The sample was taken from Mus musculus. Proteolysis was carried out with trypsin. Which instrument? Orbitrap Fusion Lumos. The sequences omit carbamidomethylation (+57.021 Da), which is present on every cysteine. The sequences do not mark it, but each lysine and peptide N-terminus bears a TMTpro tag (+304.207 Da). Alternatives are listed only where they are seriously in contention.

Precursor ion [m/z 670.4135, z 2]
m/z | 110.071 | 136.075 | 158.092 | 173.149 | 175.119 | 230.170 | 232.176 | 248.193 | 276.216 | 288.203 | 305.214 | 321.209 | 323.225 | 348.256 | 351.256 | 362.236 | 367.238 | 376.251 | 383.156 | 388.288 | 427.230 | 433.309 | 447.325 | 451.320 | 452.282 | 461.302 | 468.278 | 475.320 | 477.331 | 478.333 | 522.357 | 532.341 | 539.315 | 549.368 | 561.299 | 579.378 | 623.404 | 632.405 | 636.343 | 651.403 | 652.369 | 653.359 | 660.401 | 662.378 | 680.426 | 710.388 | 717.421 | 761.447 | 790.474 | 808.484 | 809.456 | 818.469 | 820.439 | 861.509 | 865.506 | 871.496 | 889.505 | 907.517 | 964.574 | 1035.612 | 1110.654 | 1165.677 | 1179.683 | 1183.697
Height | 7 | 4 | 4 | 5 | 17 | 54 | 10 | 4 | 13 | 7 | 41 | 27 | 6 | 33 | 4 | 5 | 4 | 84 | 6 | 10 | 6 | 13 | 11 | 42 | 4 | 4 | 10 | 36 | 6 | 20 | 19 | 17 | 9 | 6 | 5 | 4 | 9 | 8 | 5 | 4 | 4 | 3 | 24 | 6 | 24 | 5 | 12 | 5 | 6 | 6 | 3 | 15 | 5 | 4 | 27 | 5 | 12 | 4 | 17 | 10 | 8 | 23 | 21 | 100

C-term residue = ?
Lysine, symbol K.

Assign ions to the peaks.
376.251,b1
451.320,y1
305.214,cleaved tag
475.320,b2
348.256,a1
865.506,y6
680.426,y4
660.401,b4
522.357,y2
964.574,y7
532.341,b3
818.469,b6
433.309,y1-H2O
889.505,b7
717.421,b5
447.325,a2
623.404,y3
632.405,a4
790.474,y5-H2O
808.484,y5
871.496,b7-H2O
861.509,a7

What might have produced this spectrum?
AVGQGTAK
Conf.: confident

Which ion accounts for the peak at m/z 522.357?
m/z 522.357, ion y2, the last 2 residues (AK), charge 1+.

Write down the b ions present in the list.
b1, b2, b3, b4, b5, b6 and b7.

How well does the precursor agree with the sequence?
Theoretical m/z = 670.4131, thus error = +0.6 ppm.

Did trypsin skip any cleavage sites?
Zero.